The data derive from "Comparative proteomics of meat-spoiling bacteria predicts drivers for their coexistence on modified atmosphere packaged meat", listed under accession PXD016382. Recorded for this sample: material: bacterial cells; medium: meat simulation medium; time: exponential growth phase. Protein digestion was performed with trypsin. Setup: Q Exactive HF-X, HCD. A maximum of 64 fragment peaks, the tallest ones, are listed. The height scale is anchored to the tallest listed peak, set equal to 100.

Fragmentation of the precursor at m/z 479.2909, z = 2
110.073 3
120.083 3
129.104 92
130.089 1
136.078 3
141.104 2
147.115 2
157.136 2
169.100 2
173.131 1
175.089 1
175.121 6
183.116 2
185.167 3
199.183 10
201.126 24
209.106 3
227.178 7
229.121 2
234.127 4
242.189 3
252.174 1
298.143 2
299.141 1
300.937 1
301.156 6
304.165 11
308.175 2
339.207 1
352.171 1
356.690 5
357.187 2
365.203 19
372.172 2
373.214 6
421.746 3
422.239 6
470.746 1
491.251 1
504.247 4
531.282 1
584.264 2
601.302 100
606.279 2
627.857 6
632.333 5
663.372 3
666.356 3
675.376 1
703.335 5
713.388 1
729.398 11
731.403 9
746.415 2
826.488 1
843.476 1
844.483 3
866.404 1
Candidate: ILVTGTPEK
Estimated confidence: 0.90
Modified residues: none | Molecular formula: C43H76N10O14 | Monoisotopic mass: 956.5542 Da | Explained intensity: 34% | Cleavages seen: 6 of 8 | Species: Leuconostoc gelidum | Measured neutral mass: 956.567 Da | Order not fixed by the main ion series: G5-T6, P7-E8
Fragment annotation: 129.104 y1-H2O, 199.183 a2, 731.403 y7, 227.178 b2, 373.214 y3, 632.333 y6, 844.483 y8, 147.115 y1, 229.121 y4-NH3++, 713.388 y7-H2O, 531.282 y5, 130.089 y1-NH3